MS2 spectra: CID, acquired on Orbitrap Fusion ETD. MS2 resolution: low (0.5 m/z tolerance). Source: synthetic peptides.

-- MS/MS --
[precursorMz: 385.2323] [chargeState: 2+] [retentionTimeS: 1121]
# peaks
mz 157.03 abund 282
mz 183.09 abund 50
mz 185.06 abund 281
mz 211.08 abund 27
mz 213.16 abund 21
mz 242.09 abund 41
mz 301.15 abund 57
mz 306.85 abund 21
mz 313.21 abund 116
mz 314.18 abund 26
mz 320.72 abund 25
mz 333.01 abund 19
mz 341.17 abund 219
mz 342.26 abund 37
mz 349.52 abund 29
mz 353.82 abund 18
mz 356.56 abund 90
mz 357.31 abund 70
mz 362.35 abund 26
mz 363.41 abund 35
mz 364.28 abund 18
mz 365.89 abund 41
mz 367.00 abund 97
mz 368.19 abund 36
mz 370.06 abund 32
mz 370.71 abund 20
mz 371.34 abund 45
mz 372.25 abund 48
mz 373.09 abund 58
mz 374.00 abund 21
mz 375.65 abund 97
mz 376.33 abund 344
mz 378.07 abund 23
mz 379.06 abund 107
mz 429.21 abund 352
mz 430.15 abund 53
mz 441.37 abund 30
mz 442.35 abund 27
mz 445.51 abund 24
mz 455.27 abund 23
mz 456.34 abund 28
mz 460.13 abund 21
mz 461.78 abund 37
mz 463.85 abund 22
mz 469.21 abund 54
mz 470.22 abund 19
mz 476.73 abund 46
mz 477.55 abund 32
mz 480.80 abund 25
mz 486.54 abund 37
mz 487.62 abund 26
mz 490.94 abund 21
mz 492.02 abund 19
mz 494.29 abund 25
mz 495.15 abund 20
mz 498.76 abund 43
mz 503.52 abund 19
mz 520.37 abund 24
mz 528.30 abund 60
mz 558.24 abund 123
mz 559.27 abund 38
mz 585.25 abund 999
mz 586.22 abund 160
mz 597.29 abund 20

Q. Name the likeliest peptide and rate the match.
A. AIGVGAPGK (almost certain)

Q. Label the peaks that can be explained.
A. 301.15 = y3+ +PGK, 372.25 = y4+ +A, 429.21 = y5+ +G, 528.30 = y6+ +V, 585.25 = y7+ +G, 185.06 = b2+ +AI, 242.09 = b3+ +G, 341.17 = b4+ +V, 469.21 = b6+ +GA, 157.03 = a2+, 313.21 = a4+, 376.33 = parent-H2O++, 430.15 = y5+ 13C, 470.22 = b6+ 13C, 586.22 = y7+ 13C

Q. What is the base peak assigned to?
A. m/z 585.25 is assigned as y7+, that is, the last 7 residues (GVGAPGK), charge 1+.

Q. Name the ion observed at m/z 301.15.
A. You are looking at y3+ at m/z 301.15, which corresponds to the last 3 residues (PGK), charge 1+.

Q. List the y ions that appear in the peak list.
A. y3, y4, y5, y6 and y7.

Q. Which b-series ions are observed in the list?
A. b2, b3, b4 and b6.